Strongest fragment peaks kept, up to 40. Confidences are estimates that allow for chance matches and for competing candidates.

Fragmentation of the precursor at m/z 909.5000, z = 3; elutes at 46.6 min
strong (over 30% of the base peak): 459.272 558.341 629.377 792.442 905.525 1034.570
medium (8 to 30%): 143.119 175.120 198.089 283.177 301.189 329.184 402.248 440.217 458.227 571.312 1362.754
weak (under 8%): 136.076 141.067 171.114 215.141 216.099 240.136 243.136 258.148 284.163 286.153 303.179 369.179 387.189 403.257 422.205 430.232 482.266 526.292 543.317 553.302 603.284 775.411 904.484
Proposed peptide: QDRVAEVAAQARARGIEIYAVGVQR (fairly confident, 90%)
Formula: C116H196N40O36; Calculated mass: 2725.4736 Da; Share of listed intensity explained: 70%; Cleavages seen: 9 of 24; From protein: Matrilin-4 (MATN4, O95460); Protein positions: 151-175; Measured neutral mass: 2725.478 Da; Residues whose order the peaks leave open: Q1-I16
Interpreted peaks:
- 175.120: y1
- 303.179: y2
- 402.248: y3
- 459.272: y4
- 558.341: y5
- 629.377: y6
- 792.442: y7
- 905.525: y8
- 1034.570: y9
- 286.153: y2-17
- 775.411: y7-17
- 216.099: a2
- 143.119: internal VA-28
- 171.114: internal VA
- 215.141: internal IE-28
- 243.136: internal IE
- 136.076: imm(Y)

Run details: The sample was sourced from Homo sapiens. Ion dissociation was performed by HCD.